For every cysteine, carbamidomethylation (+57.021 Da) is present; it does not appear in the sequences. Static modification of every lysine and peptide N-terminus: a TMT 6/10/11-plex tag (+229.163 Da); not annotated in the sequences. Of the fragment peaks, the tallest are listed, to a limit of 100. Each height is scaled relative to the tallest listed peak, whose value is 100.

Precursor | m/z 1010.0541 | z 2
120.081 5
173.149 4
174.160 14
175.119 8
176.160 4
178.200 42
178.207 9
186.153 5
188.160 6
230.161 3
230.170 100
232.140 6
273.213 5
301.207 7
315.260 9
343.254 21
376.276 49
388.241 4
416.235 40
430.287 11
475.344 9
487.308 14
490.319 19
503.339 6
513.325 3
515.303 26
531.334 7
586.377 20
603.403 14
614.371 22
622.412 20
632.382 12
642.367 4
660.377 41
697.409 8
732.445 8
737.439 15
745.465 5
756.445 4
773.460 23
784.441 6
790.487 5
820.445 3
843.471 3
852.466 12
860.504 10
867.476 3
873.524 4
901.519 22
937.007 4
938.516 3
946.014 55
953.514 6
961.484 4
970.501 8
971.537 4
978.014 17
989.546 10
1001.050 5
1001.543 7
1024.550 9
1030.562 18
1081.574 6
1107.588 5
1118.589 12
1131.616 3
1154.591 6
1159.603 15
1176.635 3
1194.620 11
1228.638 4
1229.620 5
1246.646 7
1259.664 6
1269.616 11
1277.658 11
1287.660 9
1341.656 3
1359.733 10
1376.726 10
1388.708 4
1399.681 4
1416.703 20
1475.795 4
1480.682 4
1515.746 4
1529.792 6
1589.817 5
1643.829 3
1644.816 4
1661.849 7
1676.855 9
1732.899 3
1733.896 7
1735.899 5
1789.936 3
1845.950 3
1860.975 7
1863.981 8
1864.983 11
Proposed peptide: LSTELQEEQELNK
P(correct): 99%
Other possibilities: none
PTMs: only the fixed ones; Formula: C81[13C]8H149N19[15N]2O31; Precursor error: -0.0 ppm; Bond coverage: 12 of 12; From protein: BRCA1-associated protein (Brap, Q99MP8); Taxon: Mus musculus; Order taken from the database: none
Peak identities: y1 +K (376.276); y2 +N (490.319); y3 +L (603.403); y4 +E (732.445); y5 +Q (860.504); y6 +E (989.546); y7 +E (1118.589); y8 +Q (1246.646); y9 +L (1359.733); y11 +TE (1589.817); y12 +S (1676.855); b1 +L (343.254); b2 +S (430.287); b3 +T (531.334); b4 +E (660.377); b5 +L (773.460); b6 +Q (901.519); b7 +E (1030.562); b8 +E (1159.603); b9 +Q (1287.660); b10 +E (1416.703); b11 +L (1529.792); b12 +N (1643.829); y3-NH3 (586.377); y5-NH3 (843.471); y6-H2O (971.537); y8-H2O (1228.638); y8-NH3 (1229.620); b3-H2O (513.325); b4-H2O (642.367); b10-NH3 (1399.681); a1 (315.260); a3 (503.339); a4 (632.382); a5 (745.465); a6 (873.524); a8 (1131.616); a9 (1259.664); a10 (1388.708); parent-H2O++ (1001.050); parent-NH3++ (1001.543); intact tag (230.170)

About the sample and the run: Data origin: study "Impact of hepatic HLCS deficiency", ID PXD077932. The sample is from Mus musculus. The sample: run type: fraction series; material: liver; genotype: Hlcs floxed; time: 24 h fasted; tmt mix: eGFP-injected control and iCre-injected Hlcs liver knockout; fraction: 16. Digestion enzyme: trypsin. Spectra from Orbitrap Fusion Lumos, fragmentation method HCD.